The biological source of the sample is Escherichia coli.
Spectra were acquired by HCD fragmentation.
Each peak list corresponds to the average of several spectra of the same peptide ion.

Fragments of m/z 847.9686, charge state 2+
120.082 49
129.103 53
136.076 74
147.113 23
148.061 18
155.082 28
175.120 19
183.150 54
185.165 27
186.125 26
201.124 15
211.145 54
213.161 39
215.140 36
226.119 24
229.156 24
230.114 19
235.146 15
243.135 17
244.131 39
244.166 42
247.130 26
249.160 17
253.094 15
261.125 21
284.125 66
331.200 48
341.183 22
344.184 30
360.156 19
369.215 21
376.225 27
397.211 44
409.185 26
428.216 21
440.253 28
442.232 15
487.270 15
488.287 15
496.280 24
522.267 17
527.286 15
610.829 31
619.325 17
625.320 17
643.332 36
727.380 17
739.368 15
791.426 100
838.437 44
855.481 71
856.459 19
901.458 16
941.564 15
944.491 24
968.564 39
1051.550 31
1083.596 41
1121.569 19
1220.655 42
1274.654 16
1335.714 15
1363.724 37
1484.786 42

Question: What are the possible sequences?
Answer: VIYVHDLPMPELLR
Conf.: very high, 99%

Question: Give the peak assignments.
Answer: 175.120 (y1), 855.481 (y7), 968.564 (y8), 1083.596 (y9), 1220.655 (y10), 610.829 (y10^2), 213.161 (b2), 376.225 (b3), 727.380 (b6), 185.165 (a2), 136.076 (imm. Y)

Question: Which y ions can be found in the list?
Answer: y1, y7, y8, y9 and y10.